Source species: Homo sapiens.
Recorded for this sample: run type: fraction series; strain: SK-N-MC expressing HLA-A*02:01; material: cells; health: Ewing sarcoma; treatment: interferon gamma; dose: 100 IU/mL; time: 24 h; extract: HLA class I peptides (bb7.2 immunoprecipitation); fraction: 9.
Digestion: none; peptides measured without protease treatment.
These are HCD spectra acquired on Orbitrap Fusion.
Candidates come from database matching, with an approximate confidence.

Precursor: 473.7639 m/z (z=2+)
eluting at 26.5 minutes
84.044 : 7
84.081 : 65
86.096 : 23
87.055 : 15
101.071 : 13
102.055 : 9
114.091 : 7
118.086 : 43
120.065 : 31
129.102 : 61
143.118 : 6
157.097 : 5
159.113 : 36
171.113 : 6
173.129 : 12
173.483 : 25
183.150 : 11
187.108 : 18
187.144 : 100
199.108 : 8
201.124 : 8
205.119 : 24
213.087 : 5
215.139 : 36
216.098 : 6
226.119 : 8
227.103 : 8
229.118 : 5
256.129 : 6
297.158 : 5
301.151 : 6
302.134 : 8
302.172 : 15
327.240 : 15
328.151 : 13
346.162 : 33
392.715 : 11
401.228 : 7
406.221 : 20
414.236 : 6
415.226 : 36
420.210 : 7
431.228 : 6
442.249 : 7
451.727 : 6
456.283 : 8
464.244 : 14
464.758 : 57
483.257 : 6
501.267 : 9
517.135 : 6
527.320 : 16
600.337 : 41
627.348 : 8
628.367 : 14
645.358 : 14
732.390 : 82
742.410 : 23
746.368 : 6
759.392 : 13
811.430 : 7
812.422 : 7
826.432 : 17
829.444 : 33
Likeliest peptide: KVVEATNSV (0.99)
Elemental formula: C40H71N11O15; Calculated mass: 945.5131 Da; Matched intensity: 37%; From protein: Transcriptional regulator ATRX (ATRX, P46100); Location: 2334-2342; Species: Homo sapiens
Peak labels:
84.044 : 7 [immonium E-H2O]
84.081 : 65 [immonium K-NH3]
86.096 : 23 [n/a]
87.055 : 15 [immonium N]
101.071 : 13 [n/a]
102.055 : 9 [immonium E]
114.091 : 7 [n/a]
118.086 : 43 [y1]
120.065 : 31 [n/a]
129.102 : 61 [n/a]
143.118 : 6 [n/a]
157.097 : 5 [n/a]
159.113 : 36 [n/a]
171.113 : 6 [n/a]
173.129 : 12 [n/a]
173.483 : 25 [n/a]
183.150 : 11 [n/a]
187.108 : 18 [y2-H2O]
187.144 : 100 [n/a]
199.108 : 8 [n/a]
201.124 : 8 [n/a]
205.119 : 24 [y2]
213.087 : 5 [n/a]
215.139 : 36 [n/a]
216.098 : 6 [n/a]
226.119 : 8 [n/a]
227.103 : 8 [n/a]
229.118 : 5 [n/a]
256.129 : 6 [n/a]
297.158 : 5 [n/a]
301.151 : 6 [y3-H2O]
302.134 : 8 [y3-NH3]
302.172 : 15 [n/a]
327.240 : 15 [b3]
328.151 : 13 [n/a]
346.162 : 33 [n/a]
392.715 : 11 [n/a]
401.228 : 7 [n/a]
406.221 : 20 [b8-H2O(2+)]
414.236 : 6 [n/a]
415.226 : 36 [b8(2+)]
420.210 : 7 [y4]
431.228 : 6 [n/a]
442.249 : 7 [n/a]
451.727 : 6 [n/a]
456.283 : 8 [b4]
464.244 : 14 [n/a]
464.758 : 57 [p-H2O(2+)]
483.257 : 6 [n/a]
501.267 : 9 [n/a]
517.135 : 6 [n/a]
527.320 : 16 [b5]
600.337 : 41 [n/a]
627.348 : 8 [n/a]
628.367 : 14 [b6]
645.358 : 14 [n/a]
732.390 : 82 [n/a]
742.410 : 23 [b7]
746.368 : 6 [n/a]
759.392 : 13 [n/a]
811.430 : 7 [b8-H2O]
812.422 : 7 [b8-NH3]
826.432 : 17 [n/a]
829.444 : 33 [b8]